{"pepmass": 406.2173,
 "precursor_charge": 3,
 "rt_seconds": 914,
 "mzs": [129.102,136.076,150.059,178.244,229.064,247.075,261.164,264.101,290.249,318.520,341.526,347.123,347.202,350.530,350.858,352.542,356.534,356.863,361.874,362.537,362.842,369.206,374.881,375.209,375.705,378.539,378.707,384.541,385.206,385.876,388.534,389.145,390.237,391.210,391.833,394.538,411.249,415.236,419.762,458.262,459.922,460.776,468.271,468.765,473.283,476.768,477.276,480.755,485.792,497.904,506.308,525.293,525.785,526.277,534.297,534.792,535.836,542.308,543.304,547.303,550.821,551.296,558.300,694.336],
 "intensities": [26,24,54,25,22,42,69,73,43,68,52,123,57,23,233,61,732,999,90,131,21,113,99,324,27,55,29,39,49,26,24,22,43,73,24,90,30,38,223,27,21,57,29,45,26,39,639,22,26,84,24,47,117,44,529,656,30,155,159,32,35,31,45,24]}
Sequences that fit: {"RRKFLHDNM": "90%"}
PTMs: none
Formula: C52H85N19O13S
Calculated mass: 1215.6295 Da
Backbone bonds with an ion: 3 of 8
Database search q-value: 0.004
Precursor neutral mass: 1215.630 Da
Interpreted peaks: y1 = 150.06 | y2-NH3 = 247.08 | y2 = 264.10 | b6-NH3++ = 411.25 | b6++ = 419.76 | b7-H2O++ = 468.27 | b7-NH3++ = 468.77 | b7++ = 477.28 | b8-H2O++ = 525.29 | b8-NH3++ = 525.79 | b8++ = 534.30

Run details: Species of origin: Homo sapiens. The sample: material: CD34-enriched hematopoietic progenitor cells from mobilized blood; clinical group: benign (no hematological malignancy); extract: HLA class I peptides (W6/32 immunoaffinity); method: nano-LC-MS/MS, Orbitrap Fusion Lumos, CID, positive. Enzyme field: none; sample not digested. Precursors were fragmented using CID.